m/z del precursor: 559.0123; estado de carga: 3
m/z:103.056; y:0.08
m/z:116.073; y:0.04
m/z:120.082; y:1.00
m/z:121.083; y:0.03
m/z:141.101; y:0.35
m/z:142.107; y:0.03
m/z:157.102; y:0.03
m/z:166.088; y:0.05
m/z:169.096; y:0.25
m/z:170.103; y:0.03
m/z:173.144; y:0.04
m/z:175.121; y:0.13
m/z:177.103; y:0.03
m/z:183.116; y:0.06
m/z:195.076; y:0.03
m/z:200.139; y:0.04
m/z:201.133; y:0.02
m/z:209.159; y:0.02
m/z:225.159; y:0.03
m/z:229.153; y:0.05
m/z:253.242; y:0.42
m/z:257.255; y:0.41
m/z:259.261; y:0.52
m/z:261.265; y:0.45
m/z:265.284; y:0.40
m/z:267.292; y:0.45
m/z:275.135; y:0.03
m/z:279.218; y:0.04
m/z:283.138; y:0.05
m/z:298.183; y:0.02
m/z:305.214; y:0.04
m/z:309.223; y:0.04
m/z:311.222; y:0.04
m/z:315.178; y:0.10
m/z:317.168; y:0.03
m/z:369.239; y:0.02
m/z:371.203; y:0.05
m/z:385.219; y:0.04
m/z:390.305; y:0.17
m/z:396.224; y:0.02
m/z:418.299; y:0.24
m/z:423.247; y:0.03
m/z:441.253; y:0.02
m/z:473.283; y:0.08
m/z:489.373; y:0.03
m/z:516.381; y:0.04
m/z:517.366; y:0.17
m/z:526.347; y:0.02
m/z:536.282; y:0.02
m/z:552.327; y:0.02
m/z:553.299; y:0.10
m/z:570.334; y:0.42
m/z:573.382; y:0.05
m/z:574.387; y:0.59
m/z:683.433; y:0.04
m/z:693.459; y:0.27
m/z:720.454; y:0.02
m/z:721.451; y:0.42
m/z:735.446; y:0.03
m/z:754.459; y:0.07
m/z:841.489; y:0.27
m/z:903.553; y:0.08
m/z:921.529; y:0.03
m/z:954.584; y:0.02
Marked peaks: 120.082 is Imm-F, 141.101 is internal-PA-CO, 169.096 is internal-PA, 175.121 is y1, 283.138 is internal-PAN, 305.214 is tag ion, 385.219 is y3-NH3, 390.305 is a1, 396.224 is internal-IPAN, 418.299 is b1, 473.283 is y4, 489.373 is a2, 517.366 is b2, 553.299 is y5-NH3, 570.334 is y5, 574.387 is b3, 693.459 is a4, 721.451 is b4, 754.459 is y7, 841.489 is y8, 903.553 is b6-H2O, 954.584 is y9
Assignment: [TMTpro]-LVGFISAIPANIR (99%)
Modified residues: a TMTpro tag on the N-terminus
Theoretical neutral mass: 1674.0153 Da
Mass error: -0.1 ppm
Matched intensity: 55%
Protein's organism: Cricetulus griseus
Order not fixed by the main ion series: A7-I8, A10-I12

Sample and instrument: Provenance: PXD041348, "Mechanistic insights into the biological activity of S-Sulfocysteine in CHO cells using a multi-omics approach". Sample source (organism): Cricetulus griseus. The sample: run type: fraction series; strain: CHO-K1 GS; material: cells; extract: tryptic peptides, high pH reversed-phase fraction; fraction: fraction 4. The protein sample was treated with trypsin for digestion. Instrument of acquisition: timsTOF Pro.